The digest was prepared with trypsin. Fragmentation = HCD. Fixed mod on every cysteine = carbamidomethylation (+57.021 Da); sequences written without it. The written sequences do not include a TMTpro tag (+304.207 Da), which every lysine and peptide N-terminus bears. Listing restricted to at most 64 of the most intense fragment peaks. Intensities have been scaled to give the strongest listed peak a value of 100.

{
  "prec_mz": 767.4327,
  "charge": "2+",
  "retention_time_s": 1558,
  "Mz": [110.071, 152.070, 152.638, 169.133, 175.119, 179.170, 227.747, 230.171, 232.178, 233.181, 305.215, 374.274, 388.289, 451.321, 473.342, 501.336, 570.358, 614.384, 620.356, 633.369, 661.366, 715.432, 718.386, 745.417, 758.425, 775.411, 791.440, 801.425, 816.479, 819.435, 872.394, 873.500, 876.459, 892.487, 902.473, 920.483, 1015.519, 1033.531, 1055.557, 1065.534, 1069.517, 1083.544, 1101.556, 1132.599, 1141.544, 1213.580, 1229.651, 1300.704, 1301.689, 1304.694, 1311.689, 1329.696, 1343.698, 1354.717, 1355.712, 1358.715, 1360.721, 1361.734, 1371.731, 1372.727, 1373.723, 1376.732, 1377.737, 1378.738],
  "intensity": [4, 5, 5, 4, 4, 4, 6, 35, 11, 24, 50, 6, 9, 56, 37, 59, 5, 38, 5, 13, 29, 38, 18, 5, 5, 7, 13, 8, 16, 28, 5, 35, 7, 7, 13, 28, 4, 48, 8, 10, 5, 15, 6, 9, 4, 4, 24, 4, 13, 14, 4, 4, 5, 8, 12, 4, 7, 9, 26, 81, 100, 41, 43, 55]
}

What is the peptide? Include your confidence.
{"PVCGTTYK": "99%"}

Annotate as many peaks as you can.
451.321 y1 | 614.384 y2 | 715.432 y3 | 816.479 y4 | 873.500 y5 | 1033.531 y6 | 1132.599 y7 | 501.336 b2 | 661.366 b3 | 718.386 b4 | 819.435 b5 | 920.483 b6 | 1083.544 b7 | 1015.519 y6-H2O | 801.425 b5-H2O | 902.473 b6-H2O | 1065.534 b7-H2O | 374.274 a1 | 473.342 a2 | 633.369 a3 | 791.440 a5 | 892.487 a6 | 1055.557 a7 | 758.425 p-H2O(2+) | 305.215 cleaved tag

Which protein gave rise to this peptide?
Caprin-1 (CAPRIN1, Q14444), residues 224 to 231.

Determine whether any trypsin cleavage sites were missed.
No, none.

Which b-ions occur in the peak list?
b2, b3, b4, b5, b6 and b7.